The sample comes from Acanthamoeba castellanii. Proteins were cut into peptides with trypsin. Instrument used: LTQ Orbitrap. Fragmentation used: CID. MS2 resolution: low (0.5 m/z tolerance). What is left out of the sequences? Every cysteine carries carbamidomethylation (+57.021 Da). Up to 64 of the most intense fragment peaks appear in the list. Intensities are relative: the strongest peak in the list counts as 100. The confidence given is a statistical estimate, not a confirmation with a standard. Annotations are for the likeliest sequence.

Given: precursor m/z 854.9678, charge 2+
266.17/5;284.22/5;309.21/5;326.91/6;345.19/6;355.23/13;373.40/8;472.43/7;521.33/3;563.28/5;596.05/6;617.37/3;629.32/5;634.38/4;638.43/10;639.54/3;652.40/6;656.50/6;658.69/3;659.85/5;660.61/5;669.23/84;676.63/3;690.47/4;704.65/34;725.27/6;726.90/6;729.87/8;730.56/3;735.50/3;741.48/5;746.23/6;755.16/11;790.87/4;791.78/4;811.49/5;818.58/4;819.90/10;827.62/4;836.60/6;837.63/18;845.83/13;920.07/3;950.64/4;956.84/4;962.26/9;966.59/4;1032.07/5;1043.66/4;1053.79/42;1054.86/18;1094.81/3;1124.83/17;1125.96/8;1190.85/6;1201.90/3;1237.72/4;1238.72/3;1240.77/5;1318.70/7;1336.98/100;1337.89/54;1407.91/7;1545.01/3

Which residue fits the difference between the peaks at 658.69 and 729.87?
A residue mass of 71.04, that of alanine (A), matches the observed gap of 71.18.

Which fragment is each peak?
y4 472.43; y5 658.69; y6 729.87; y8 956.84; y9 1053.79; y10 1124.83; y12 1336.98; y12 2+ 669.23; y13 1407.91; y13 2+ 704.65; y14 2+ 755.16; b7 656.50; b12 1237.72; b3-H2O 284.22; b4-H2O 355.23; b7-H2O 638.43; b8-H2O 735.50; b15-H2O 1545.01; a4 345.19; y3 or b4 373.40; prec-H2O 2+ 845.83; b7-H2O isotope 639.54; y9 isotope 1054.86; y10 isotope 1125.96; b12 isotope 1238.72; y12 isotope 1337.89

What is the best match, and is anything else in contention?
  EATAPDAPNIAWVLLK 99%

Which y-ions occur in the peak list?
y4, y5, y6, y8, y9, y10, y12, y13 and y14.

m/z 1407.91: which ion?
What appears at m/z 1407.91 is y13, namely the last 13 residues (APDAPNIAWVLLK), charge 1+.

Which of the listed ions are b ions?
b7 and b12.

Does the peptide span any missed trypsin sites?
Zero missed sites.